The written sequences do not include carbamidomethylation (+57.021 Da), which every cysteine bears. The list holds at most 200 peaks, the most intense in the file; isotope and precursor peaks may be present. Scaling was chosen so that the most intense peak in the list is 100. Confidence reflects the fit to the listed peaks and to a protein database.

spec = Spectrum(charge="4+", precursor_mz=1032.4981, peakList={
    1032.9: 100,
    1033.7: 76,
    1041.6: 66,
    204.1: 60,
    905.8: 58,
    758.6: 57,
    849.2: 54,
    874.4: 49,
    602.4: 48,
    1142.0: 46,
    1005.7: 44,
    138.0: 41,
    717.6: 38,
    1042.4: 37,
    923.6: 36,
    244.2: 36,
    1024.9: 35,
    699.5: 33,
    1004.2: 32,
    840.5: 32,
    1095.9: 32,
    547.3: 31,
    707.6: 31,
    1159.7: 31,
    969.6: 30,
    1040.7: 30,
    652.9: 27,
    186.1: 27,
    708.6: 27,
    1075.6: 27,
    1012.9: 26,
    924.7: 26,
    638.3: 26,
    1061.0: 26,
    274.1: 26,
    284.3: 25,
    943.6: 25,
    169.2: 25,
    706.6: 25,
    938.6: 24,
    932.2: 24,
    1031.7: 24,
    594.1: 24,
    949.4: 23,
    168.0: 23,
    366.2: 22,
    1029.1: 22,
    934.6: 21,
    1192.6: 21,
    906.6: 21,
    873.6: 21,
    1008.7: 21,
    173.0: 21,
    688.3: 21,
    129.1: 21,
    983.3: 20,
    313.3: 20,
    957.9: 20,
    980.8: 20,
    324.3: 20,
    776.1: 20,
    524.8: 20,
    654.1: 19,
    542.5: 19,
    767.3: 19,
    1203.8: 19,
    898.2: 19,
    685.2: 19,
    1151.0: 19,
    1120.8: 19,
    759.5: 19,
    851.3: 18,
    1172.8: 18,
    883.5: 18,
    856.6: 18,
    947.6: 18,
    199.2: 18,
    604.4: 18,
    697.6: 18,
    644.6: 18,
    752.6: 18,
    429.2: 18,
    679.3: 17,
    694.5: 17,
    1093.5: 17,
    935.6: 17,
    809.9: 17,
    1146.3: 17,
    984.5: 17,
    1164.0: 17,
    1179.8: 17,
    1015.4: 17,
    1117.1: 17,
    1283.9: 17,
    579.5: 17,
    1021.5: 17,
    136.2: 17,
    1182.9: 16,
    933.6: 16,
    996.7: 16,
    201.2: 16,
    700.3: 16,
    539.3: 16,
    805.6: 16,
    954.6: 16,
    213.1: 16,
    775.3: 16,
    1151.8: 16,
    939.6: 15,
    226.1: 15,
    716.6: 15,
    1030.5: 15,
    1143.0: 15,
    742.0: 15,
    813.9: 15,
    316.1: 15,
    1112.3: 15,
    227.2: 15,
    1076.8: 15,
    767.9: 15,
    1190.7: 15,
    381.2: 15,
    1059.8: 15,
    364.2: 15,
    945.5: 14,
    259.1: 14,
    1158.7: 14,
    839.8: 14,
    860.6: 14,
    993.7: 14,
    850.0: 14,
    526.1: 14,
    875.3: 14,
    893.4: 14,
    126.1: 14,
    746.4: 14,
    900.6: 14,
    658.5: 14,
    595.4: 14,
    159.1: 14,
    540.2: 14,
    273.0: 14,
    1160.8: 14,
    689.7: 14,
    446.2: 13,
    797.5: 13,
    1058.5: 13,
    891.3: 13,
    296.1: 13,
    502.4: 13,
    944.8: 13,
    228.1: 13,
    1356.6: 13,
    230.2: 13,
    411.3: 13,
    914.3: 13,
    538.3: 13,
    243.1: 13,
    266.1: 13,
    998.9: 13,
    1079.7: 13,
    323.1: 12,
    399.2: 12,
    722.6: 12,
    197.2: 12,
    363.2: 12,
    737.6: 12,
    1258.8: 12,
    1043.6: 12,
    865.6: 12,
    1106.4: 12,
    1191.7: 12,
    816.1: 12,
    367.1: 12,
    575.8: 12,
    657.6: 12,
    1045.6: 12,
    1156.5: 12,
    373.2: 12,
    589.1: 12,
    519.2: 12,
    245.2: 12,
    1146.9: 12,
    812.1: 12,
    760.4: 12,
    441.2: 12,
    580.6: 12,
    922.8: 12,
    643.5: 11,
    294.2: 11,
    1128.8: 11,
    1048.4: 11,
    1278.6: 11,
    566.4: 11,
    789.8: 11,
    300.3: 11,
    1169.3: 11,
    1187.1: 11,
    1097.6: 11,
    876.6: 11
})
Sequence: SIGQRPLGEHQTQTYLQAASDVPVGHSLDPAANYNS[+79.9663]PK (65%); SIGQRPLGEHQTQTYLQAASDVPVGHSLDPAANY[+79.9663]NSPK (30%)
Species: Homo sapiens
Assignments, taking the likeliest candidate: 129.1 = y1-H2O+, 136.2 = immonium Y, 173.0 = a2+, 201.2 = b2+, 244.2 = y2+, 411.3 = y3+, 602.4 = b11++, 652.9 = b12++, 688.3 = y5+, 752.6 = b7+, 775.3 = y7-H3PO4+, 849.2 = b15++, 873.6 = y7+, 938.6 = b9+, 939.6 = b9+ M+1, 1024.9 = y19++, 1040.7 = b19++, 1041.6 = y9+, 1042.4 = y9+ M+1, 1075.6 = b10+, 1095.9 = y21++, 1142.0 = b21++, 1156.5 = y10+, 1159.7 = y22++, 1356.6 = y12+

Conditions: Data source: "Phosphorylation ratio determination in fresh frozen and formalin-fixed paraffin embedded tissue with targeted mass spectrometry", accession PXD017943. The sample was prepared from Homo sapiens. Conditions of this sample: material: fresh frozen brain tissue; clinical group: normal brain. The spectra were recorded on Orbitrap Fusion Lumos. Fragment m/z values are accurate only to about 0.5.